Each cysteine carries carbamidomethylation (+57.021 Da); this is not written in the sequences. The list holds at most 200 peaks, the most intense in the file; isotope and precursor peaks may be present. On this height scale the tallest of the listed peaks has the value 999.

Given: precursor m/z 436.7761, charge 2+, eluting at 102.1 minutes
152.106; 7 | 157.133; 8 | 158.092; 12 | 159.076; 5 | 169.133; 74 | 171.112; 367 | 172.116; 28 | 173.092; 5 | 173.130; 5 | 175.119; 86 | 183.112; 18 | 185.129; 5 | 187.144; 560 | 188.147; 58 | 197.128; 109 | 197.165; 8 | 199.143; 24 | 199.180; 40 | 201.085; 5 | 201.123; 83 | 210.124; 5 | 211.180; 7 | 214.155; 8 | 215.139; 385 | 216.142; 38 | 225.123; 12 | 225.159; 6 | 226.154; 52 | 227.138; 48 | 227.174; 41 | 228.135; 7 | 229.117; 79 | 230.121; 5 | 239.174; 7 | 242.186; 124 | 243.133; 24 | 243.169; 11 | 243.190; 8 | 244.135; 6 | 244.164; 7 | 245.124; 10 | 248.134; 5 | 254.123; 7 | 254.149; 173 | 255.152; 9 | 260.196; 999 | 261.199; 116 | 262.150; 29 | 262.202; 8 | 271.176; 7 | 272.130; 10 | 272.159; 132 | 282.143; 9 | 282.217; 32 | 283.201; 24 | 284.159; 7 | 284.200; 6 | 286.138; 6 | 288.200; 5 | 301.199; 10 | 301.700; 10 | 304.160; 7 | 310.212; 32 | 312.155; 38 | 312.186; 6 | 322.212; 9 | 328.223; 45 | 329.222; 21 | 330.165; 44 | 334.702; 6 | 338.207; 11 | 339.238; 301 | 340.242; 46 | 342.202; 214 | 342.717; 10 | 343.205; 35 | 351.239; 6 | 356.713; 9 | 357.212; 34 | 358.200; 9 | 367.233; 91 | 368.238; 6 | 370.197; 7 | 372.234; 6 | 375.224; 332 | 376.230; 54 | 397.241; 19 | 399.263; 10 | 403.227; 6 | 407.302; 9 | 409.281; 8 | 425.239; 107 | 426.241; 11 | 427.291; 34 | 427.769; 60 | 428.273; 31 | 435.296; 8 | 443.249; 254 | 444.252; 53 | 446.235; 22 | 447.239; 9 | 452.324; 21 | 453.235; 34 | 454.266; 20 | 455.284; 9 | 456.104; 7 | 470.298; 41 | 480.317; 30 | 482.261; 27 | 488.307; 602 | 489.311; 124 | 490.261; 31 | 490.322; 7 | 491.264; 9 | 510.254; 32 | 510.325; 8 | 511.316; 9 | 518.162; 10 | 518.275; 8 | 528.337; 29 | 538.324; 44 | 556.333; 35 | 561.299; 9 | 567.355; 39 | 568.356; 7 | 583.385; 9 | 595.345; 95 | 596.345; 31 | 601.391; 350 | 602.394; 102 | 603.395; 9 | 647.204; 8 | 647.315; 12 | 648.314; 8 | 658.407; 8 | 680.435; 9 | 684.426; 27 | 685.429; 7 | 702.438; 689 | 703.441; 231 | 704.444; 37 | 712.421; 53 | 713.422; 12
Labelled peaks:
y2 260.196
y6 702.438
y4 488.307
int LT-CO 187.144
int LT 215.139
b2 171.112
y5 601.391
y3 375.224
int TLLD 443.249
y6 isotope 703.441
int LLD 342.202
b3-H2O 254.149
b3 272.159
y4 isotope 489.311
y2-H2O 242.186
y2 isotope 261.199
int LT-H2O 197.128
y5 isotope 602.394
b6-H2O 595.345
b4-H2O 367.233
int LD-CO 201.123
int LD 229.117
p-H2O 2+ 427.769
int LT-CO isotope 188.147
y3 isotope 376.230
int TLLD isotope 444.252
int LTL 328.223
int LL 227.174
y4-H2O 470.298
int LL-CO 199.180
int LT isotope 216.142
y6 2nd isotope 704.444
int LLD isotope 343.205
y3-H2O 357.212
int LTL-H2O 310.212
b6-H2O isotope 596.345
p-H2O 2+ isotope 428.273
b5-H2O 480.317
b2 isotope 172.116
y6-H2O 684.426
y2-NH3 243.169
y6-H2O 2+ 342.717
y5 2+ 301.199
y7-H2O 2+ 399.263
b3-H2O isotope 255.152
y5-H2O 583.385
y3-NH3 358.200
int LLDL 455.284
y5 2nd isotope 603.395
y2-H2O isotope 243.190
y2 2nd isotope 262.202
a3 244.164
y6-H2O isotope 685.429
b4-H2O isotope 368.238
int LD isotope 230.121
Plausible peptides:
  GLTLLDLK (99%)
Precursor error: -0.3 ppm
Matched intensity: 79%
Cleavages seen: 5 of 7
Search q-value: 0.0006
From protein: ATPase MipZ (SPO0689, Q5LVL1)
Location: 228-235
Species: Ruegeria pomeroyi
Observed mass: 871.538 Da

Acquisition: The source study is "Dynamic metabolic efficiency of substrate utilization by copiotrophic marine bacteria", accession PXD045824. The study covers Alteromonas macleodii and Ruegeria pomeroyi DSS-3. Sample conditions: strain: DSS-3; material: cells; medium: acetate. Protein digestion was performed with trypsin. The experiment used Orbitrap Fusion as its mass spectrometer.